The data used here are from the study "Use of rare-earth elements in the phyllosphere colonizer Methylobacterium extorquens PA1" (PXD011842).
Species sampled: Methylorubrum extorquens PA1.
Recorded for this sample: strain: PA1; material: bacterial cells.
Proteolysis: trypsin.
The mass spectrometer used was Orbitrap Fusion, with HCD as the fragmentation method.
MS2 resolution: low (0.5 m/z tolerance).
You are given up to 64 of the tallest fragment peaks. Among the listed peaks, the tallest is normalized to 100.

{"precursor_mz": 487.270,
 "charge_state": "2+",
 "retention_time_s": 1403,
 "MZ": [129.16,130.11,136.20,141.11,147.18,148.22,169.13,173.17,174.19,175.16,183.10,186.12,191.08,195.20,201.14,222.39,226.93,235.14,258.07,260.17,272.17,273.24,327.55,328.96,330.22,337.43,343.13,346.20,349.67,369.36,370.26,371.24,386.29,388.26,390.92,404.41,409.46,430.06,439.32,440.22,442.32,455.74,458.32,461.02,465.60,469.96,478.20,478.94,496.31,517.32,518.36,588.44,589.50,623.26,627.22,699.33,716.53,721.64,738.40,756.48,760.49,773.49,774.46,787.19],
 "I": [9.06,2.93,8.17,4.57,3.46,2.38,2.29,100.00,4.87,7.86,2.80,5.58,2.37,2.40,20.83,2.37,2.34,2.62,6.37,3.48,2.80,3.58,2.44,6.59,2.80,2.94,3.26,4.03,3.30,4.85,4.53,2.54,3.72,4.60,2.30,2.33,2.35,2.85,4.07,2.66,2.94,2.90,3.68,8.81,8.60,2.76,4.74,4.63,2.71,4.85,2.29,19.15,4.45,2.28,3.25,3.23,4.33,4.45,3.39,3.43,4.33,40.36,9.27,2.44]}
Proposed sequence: SLGQAEQLK
Estimated confidence: near certain, 99%
Mods: none | Molecular formula: C41H72N12O15 | Share of listed intensity explained: 58% | Observed mass: 972.525 Da
Ion assignments:
129.16,y1-H2O
147.18,y1
173.17,a2
183.10,b2-H2O
201.14,b2
258.07,b3
260.17,y2
386.29,b4
388.26,y3
439.32,b5-H2O
517.32,y4
588.44,y5
589.50,y5 isotope
716.53,y6
773.49,y7
774.46,y7 isotope